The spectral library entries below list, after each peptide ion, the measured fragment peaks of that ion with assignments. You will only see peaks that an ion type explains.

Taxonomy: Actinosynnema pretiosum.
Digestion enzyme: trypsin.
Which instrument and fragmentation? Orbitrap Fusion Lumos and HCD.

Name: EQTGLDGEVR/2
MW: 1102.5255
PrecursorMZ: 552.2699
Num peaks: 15
102.054 264 a(1)
112.087 72 immonium R-NH3
158.092 170 y(1)-NH3
175.118 550 y(1)
240.098 469 b(2)-H2O
241.084 122 b(2)-NH3
257.160 254 y(2)-NH3
274.186 896 y(2)
286.140 206 int(GLD)
302.096 215 int(DGE)
460.251 999 y(4)
575.276 529 y(5)
688.364 220 y(6)
745.383 426 y(7)
846.432 395 y(8)
Conf.: 99%

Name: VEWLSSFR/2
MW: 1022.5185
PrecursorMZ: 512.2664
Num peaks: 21
102.054 84 immonium E
120.080 149 immonium F
158.092 106 y(1)-NH3
159.091 745 immonium W
175.118 261 y(1)
201.123 583 a(2)
229.118 266 b(2)
272.175 227 int(WL-CO)
300.171 93 int(WL)
305.159 218 y(2)-NH3
322.185 69 y(2)
392.189 100 y(3)-NH3
409.218 141 y(3)
479.219 105 y(4)-NH3
496.250 838 y(4)
591.323 60 y(5)-H2O
592.306 60 y(5)-NH3
609.334 786 y(5)
777.400 79 y(6)-H2O
795.413 999 y(6)
924.452 273 y(7)
Conf.: 99%

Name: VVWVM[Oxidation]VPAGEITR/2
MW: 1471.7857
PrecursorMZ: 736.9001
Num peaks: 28
159.091 618 immonium W
171.149 120 a(2)
175.119 130 y(1)
199.144 91 b(2)
219.116 87 int(VM[Oxidation]-CO)
226.119 39 int(PAG)
247.110 115 int(VM[Oxidation])
258.160 192 int(VW-CO)
259.139 53 y(2)-NH3
286.154 145 int(VW)
346.178 66 int(VM[Oxidation]V)
355.160 184 int(PAGE)
385.223 153 b(3)
389.250 75 y(3)
433.189 152 int(WVM[Oxidation])
468.245 80 int(PAGEI)
575.312 44 y(5)
646.349 79 y(6)
725.391 52 y(7)-H2O
726.376 119 y(7)-NH3
743.403 999 y(7)
842.472 297 y(8)
898.489 50 b(8)
925.508 568 y(9)-CH4SO
989.505 96 y(9)
1024.575 327 y(10)-CH4SO
1088.573 42 y(10)
1210.658 139 y(11)-CH4SO
Conf.: 99%